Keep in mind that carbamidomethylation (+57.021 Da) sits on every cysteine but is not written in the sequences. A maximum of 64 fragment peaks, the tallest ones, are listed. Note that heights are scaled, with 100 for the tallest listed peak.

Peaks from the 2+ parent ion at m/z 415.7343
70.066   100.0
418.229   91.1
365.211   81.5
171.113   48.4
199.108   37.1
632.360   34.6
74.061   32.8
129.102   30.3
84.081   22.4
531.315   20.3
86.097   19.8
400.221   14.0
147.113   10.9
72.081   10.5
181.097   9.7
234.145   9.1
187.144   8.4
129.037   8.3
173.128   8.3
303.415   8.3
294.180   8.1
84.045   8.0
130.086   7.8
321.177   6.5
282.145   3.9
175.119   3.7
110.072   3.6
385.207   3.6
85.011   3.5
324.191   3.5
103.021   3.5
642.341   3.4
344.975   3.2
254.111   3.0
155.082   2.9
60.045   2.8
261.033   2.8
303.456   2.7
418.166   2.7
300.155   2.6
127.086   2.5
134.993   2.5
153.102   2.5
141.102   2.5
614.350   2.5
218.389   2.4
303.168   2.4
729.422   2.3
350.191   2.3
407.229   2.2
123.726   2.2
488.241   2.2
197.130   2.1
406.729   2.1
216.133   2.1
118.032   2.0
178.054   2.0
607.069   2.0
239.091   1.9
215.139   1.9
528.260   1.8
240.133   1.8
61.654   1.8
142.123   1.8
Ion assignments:
- y1, 147.113
- y2, 234.145
- y3, 321.177
- y4, 418.229
- y5, 531.315
- y6, 632.360
- y7++, 365.211
- b2, 199.108
- b3, 300.155
- y1-H2O, 129.102
- y1-NH3, 130.086
- y2-H2O, 216.133
- y3-H2O, 303.168
- y4-H2O, 400.221
- y6-H2O, 614.350
- b2-H2O, 181.097
- b3-H2O, 282.145
- a1, 74.061
- a2, 171.113
- parent-H2O++, 406.729
- int TL-CO, 187.144
- int TL-H2O, 197.130
- int TL, 215.139
- int LPSS, 385.207
- imm S, 60.045
- imm P, 70.066
- imm K-NH3, 84.081
- imm L/I, 86.097
Leading candidate: TPTLPSSK
Reliability: confident
Mods: none
Molecular formula: C36H63N9O13
Backbone bonds with an ion: 7 of 7

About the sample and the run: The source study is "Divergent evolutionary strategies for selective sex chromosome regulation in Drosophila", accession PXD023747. Biological source: Drosophila virilis. FLAG pull-down; on-bead trypsin digestion, reduction, alkylation, desalting; Ultimate 3000 nanoLC, 15 cm ReproSil C18-AQ column, 50-min acetonitrile gradient; Q Exactive HF, data-dependent top-10 acquisition, label-free. The sample: treatment: FLAG pull-down of MSL2vir-FLAG; extract: anti-FLAG affinity purification, on-bead tryptic digest. Proteolysis was carried out with trypsin. Acquisition: HCD on Q Exactive HF.